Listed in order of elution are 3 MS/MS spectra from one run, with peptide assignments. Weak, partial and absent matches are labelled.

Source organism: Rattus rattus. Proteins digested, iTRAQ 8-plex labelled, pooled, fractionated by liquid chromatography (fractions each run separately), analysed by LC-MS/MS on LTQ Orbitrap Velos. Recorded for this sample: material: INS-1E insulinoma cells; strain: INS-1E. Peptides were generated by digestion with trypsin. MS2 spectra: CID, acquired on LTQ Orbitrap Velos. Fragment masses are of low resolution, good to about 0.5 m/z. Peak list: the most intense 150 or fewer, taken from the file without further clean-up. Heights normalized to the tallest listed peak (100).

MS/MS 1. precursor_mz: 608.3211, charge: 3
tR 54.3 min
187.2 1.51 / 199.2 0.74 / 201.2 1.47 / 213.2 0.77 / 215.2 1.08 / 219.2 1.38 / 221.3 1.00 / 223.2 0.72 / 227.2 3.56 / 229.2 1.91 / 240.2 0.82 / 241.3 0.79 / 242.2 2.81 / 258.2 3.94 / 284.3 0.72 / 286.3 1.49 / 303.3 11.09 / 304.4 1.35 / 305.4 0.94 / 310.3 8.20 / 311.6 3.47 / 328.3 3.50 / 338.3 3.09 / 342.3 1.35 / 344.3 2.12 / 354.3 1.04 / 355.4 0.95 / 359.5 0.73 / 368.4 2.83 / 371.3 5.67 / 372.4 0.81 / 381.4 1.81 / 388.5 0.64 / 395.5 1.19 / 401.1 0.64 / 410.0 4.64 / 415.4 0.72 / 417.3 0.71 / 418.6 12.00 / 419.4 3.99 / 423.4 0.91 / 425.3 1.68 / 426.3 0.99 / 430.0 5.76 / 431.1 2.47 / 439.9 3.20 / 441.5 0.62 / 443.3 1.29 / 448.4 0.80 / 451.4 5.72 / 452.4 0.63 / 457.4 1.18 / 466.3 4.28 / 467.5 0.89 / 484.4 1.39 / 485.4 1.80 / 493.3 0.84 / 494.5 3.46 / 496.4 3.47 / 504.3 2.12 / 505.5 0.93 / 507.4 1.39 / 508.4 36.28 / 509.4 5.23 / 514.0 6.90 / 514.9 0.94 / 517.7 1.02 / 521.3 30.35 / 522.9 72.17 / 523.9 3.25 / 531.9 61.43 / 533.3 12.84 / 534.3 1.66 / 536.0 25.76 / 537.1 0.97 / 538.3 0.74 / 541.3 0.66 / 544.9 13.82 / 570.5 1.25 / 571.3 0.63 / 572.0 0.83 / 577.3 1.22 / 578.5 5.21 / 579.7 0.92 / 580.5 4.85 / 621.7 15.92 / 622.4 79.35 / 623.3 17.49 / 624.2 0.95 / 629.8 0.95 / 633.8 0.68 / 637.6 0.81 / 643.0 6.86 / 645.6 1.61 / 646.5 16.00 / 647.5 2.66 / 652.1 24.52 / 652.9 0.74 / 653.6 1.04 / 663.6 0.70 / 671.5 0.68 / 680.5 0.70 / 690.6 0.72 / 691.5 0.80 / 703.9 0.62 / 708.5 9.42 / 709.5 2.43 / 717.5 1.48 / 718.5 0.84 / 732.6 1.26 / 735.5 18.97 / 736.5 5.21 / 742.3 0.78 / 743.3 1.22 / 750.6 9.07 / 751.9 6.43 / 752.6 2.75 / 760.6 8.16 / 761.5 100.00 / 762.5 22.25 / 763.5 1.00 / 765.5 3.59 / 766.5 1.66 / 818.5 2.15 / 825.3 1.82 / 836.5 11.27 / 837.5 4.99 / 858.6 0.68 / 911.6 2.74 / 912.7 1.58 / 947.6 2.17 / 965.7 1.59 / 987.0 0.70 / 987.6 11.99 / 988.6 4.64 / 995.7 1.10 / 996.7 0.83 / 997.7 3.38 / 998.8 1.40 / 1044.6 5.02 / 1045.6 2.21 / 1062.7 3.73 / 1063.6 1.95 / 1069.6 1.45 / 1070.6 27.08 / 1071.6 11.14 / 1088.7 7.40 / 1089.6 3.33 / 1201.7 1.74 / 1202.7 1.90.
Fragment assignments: y2 (303.3); y3 (521.3); y4 (622.4); y5 (735.5); y5++ (368.4); y6 (836.5); y8 (1062.7); y8++ (531.9); b2 (533.3); b3 (646.5); b4 (761.5); b6 (987.6); b6++ (494.5); b7 (1088.7); b7++ (544.9); b9++ (652.1); y3-NH3 (504.3); y6-H2O (818.5); y7-H2O (947.6); y8-H2O (1044.6); y8-H2O++ (522.9); b7-H2O (1070.6); b7-H2O++ (536.0); b9-H2O++ (643.0); y6++ or b1 (418.6); y3-NH3 isotope (505.5); b2 isotope (534.3); y4 isotope (623.3); b3 isotope (647.5); y5 isotope (736.5); b4 isotope (762.5); y6 isotope (837.5); b6 isotope (988.6); y8 isotope (1063.6); b7-H2O isotope (1071.6); b7 isotope (1089.6)
Ranking:
1. [iTRAQ8plex]-LDIDPETITW[Dioxidation]QR (0.90)
Molecular formula: C73[13C]7H127N20[15N]O27
Theoretical neutral mass: 1821.9415 Da
Observed mass: 1821.941 Da

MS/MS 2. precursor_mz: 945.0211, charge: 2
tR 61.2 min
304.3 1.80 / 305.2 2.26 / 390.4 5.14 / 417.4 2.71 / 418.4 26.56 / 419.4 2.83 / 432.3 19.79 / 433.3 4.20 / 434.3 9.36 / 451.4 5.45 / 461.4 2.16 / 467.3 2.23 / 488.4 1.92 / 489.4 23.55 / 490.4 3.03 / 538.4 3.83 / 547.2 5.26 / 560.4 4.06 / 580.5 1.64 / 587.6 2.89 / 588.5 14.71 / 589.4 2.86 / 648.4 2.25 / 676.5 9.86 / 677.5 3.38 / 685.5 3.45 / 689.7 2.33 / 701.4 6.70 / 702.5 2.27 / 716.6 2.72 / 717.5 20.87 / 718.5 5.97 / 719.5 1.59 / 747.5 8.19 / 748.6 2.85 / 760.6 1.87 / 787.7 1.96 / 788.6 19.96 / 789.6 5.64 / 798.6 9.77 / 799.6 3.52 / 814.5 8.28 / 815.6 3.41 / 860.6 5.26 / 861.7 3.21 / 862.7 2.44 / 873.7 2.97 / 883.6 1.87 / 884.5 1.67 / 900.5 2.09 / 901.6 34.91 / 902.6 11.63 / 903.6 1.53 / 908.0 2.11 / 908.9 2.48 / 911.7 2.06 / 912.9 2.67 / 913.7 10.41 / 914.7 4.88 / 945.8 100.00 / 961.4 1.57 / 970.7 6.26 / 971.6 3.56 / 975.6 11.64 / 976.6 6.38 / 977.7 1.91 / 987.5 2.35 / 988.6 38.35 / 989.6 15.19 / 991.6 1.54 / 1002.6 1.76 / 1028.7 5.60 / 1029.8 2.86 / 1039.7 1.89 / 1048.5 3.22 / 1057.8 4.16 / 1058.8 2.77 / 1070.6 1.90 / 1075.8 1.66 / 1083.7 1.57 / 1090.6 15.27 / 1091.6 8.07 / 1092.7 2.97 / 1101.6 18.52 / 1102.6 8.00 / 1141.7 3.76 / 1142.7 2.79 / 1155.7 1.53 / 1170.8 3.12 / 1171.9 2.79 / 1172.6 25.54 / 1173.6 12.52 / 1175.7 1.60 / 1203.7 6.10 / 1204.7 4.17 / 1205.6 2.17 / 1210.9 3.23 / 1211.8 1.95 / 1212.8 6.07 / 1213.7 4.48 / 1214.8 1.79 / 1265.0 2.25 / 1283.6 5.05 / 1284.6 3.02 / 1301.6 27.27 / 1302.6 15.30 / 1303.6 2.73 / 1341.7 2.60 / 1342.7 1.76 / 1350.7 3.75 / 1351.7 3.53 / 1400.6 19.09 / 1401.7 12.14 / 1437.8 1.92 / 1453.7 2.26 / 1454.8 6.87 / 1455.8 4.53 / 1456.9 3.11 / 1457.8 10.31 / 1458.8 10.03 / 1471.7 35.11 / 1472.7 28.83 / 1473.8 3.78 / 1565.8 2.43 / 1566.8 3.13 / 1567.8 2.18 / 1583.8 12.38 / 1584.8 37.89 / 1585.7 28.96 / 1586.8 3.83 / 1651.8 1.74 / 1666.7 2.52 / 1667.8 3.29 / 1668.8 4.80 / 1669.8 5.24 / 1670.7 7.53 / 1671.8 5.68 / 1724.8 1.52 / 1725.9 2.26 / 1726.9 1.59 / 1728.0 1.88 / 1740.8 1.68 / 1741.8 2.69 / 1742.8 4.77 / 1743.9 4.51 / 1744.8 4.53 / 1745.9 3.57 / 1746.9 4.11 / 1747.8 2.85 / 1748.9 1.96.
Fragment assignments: y4 (432.3); y5 (547.2); y10 (988.6); y11 (1101.6); y12 (1172.6); y13 (1301.6); y14 (1400.6); y15 (1471.7); b1 (418.4); b2 (489.4); b3 (588.5); b4 (717.5); b5 (788.6); b6 (901.6); b7 (970.7); b8 (1057.8); b9 (1170.8); b12 (1457.8); y8-H2O (814.5); y11-H2O (1083.7); y12-NH3 (1155.7); y15-H2O (1453.7); y15-NH3 (1454.8); b6-H2O (883.6); b8-H2O (1039.7); a1 (390.4); a2 (461.4); a3 (560.4); a6 (873.7); b1 isotope (419.4); y4 isotope (433.3); b2 isotope (490.4); b3 isotope (589.4); b4 isotope (718.5); b5 isotope (789.6); y8-H2O isotope (815.6); b6 isotope (902.6); b7 isotope (971.6); y10 isotope (989.6); b8 isotope (1058.8); y11 isotope (1102.6); b9 isotope (1171.9); y12 isotope (1173.6); y13 isotope (1302.6); y14 isotope (1401.7); y15-NH3 isotope (1455.8); b12 isotope (1458.8); y15 isotope (1472.7)
Ranking:
1. [iTRAQ8plex]-LAVEALS[Dehydrated]SLDGDLSGR (0.75)
2. [iTRAQ8plex]-LAVEALSSLDGD[Dehydrated]LSGR (0.10)
These differ only in where the modification sits.
Observed mass: 1888.028 Da

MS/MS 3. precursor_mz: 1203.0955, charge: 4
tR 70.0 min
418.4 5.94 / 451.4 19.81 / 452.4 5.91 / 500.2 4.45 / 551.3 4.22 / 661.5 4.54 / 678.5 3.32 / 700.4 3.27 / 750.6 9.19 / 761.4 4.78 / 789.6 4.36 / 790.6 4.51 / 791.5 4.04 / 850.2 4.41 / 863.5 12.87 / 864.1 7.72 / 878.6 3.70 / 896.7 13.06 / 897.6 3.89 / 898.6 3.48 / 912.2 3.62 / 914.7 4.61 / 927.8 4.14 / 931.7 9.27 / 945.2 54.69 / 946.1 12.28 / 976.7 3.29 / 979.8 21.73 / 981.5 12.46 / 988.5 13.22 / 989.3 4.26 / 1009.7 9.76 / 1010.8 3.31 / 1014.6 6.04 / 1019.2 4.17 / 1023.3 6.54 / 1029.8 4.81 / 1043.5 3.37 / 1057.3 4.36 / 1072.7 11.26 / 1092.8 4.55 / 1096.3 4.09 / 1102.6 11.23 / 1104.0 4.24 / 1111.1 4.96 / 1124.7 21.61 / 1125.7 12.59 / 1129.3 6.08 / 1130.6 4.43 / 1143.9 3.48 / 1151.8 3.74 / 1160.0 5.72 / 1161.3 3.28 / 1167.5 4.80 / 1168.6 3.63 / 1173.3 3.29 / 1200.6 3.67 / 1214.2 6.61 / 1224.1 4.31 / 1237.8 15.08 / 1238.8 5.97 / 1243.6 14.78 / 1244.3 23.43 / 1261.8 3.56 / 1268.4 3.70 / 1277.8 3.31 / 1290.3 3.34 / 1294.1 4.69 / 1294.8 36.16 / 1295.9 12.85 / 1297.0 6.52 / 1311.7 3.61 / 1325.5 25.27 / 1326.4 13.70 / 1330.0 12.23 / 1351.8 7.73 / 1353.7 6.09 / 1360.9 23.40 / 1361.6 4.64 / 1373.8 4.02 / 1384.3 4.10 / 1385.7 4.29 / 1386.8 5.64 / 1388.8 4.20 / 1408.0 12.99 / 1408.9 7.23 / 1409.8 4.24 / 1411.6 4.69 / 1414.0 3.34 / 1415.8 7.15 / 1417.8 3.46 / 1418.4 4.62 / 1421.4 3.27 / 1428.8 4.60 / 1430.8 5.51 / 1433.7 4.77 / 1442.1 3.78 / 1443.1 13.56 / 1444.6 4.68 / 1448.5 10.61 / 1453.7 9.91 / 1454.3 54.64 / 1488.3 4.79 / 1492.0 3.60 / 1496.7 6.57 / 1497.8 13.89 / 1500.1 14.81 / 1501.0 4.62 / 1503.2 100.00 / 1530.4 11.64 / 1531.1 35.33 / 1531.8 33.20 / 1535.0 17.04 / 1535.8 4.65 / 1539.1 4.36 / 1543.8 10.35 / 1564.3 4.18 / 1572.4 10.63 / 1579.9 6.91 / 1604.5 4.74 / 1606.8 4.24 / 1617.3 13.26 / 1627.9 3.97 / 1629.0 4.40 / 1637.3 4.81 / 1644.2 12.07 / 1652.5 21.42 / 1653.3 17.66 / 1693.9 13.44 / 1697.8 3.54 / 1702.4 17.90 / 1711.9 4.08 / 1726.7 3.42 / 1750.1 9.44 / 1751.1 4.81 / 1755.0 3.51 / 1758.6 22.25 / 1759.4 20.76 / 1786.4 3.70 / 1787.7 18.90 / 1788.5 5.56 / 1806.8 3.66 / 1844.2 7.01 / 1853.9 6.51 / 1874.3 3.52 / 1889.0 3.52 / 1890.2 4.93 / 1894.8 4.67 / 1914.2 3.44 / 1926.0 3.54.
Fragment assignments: y11 (1294.8); y15++ (863.5); y17 (1926.0); y20++ (1124.7); y23++ (1294.1); y24++ (1330.0); y25++ (1386.8); y28++ (1572.4); y32++ (1786.4); b9 (1351.8); b23++ (1443.1); b29++ (1758.6); y5-H2O (551.3); y11 isotope (1295.9)
Ranking:
1. DRGYGEK[iTRAQ8plex]QISIDELENAELPQPPEAENSTEQELEPSPPLR (0.40)
Observed mass: 4808.353 Da